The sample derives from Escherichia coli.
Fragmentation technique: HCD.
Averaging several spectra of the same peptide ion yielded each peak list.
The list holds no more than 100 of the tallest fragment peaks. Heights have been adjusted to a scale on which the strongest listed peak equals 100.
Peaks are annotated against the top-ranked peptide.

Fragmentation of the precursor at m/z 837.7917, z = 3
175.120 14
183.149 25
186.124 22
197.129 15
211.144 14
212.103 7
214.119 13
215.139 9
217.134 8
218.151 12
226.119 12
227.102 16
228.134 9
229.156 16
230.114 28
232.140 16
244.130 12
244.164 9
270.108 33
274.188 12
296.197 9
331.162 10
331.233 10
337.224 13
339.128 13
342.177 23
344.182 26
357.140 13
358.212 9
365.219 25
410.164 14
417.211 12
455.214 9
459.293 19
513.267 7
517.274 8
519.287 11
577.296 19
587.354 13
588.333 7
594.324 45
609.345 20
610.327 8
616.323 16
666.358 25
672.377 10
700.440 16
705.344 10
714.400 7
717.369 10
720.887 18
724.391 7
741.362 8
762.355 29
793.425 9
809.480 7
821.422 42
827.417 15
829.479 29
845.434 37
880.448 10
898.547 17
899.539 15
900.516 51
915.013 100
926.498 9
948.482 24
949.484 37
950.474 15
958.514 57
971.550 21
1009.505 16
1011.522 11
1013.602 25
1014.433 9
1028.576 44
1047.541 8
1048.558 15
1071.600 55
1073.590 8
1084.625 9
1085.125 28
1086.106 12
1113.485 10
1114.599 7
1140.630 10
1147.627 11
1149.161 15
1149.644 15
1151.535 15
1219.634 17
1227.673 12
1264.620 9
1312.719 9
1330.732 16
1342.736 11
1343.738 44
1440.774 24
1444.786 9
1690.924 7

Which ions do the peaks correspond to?
218.15 = y2, 331.23 = y3, 459.29 = y5, 587.35 = y6, 700.44 = y7, 829.48 = y8, 900.52 = y9, 1013.60 = y10, 1084.63 = y11, 1343.74 = y14, 1440.77 = y15, 720.89 = y15++, 1073.59 = y21++, 616.32 = b5, 717.37 = b6, 845.43 = b7, 958.51 = b8, 1071.60 = b9, 1147.63 = b22++, 827.42 = b7-H2O, 741.36 = b14-NH3++, 588.33 = a5, 270.11 = internal PGD, 357.14 = internal PGDS

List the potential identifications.
AFFHLTQILPGDSALAELQGAIAK - 99%

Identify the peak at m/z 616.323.
At m/z 616.323 the ion is b5, which denotes the first 5 residues (AFFHL), charge 1+.

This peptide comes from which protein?
Probable pyruvate-flavodoxin oxidoreductase (ydbK, P52647), residues 565 to 588.

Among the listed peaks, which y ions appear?
y2, y3, y5, y6, y7, y8, y9, y10, y11, y14, y15 and y21.